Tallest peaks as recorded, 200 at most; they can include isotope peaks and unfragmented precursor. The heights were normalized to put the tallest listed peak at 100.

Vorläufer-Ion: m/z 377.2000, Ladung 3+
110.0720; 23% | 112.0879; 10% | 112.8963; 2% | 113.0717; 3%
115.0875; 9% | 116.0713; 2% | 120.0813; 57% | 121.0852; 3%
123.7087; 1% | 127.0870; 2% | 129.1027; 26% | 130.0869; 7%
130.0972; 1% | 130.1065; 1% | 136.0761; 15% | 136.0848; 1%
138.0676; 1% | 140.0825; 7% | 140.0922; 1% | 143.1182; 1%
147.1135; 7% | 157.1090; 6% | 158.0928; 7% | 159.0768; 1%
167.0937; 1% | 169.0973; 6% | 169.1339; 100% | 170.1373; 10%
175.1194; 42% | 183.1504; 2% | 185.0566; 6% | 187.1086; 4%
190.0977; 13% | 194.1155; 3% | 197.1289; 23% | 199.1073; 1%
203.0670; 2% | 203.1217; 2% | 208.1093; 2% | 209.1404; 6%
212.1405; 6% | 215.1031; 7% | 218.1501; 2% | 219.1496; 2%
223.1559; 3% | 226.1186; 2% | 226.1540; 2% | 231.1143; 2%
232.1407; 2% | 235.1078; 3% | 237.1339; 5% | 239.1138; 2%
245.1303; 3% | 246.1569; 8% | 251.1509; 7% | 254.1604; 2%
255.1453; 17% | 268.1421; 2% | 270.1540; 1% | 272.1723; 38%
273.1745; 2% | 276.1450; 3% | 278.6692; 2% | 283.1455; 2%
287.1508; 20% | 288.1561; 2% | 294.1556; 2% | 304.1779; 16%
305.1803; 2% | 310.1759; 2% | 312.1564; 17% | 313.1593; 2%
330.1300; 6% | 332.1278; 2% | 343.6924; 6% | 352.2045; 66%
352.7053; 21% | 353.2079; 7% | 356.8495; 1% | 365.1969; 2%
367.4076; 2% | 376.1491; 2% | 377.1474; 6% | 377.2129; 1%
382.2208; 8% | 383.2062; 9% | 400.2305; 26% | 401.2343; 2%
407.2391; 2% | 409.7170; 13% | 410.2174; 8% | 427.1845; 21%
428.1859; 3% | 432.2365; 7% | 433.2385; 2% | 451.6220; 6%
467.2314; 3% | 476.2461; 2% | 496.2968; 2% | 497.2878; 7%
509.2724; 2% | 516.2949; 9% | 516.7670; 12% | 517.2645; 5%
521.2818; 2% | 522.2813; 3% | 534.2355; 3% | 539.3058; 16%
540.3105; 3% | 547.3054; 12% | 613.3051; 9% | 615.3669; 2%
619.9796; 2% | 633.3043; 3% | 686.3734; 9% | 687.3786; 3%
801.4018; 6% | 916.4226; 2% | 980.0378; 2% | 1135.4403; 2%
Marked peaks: 175.1194 [y1 +R], 272.1723 [y2 +P], 400.2305 [y3 +Q], 278.6692 [y4 2+ +R], 352.2045 [y5 2+ +F], 409.7170 [y6 2+ +D], 467.2314 [y7 2+ +D], 516.7670 [y8 2+ +V], 197.1289 [b2 +PV], 312.1564 [b3 +D], 427.1845 [b4 +D], 157.1090 [y1-H2O], 158.0928 [y1-NH3], 254.1604 [y2-H2O], 255.1453 [y2-NH3], 382.2208 [y3-H2O], 383.2062 [y3-NH3], 539.3058 [y4-NH3], 270.1540 [y4-NH3 2+], 686.3734 [y5-NH3], 343.6924 [y5-NH3 2+], 801.4018 [y6-NH3], 916.4226 [y7-NH3], 169.1339 [a2], 187.1086 [VD-CO internal], 215.1031 [VD internal], 226.1186 [QP internal], 304.1779 [FR internal], 330.1300 [VDD internal], 432.2365 [FRQ internal], 534.2355 [DDFR internal], 112.0879 [imm(R-NH3)], 120.0813 [imm(F)], 121.0852 [imm(F) isotope], 170.1373 [a2 isotope], 273.1745 [y2 isotope], 305.1803 [FR internal isotope], 313.1593 [b3 isotope], 352.7053 [y5 2+ isotope], 353.2079 [y5 2+ 2nd isotope], 401.2343 [y3 isotope], 410.2174 [y6 2+ isotope], 428.1859 [b4 isotope], 433.2385 [FRQ internal isotope], 517.2645 [y8 2+ isotope], 540.3105 [y4-NH3 isotope], 687.3786 [y5-NH3 isotope]
Rank 1: PVDDFRQPR
Confidence: highly likely
Close rivals: none
Modified residues: none | Chemical formula: C49H76N16O15 | Error: +9.3 ppm | Explained intensity: 67% | Bond coverage: 8 of 8 | Taxon: Homo sapiens | Residues the ladder does not order: none

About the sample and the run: Species sampled: Homo sapiens. Precursor fragmentation: HCD.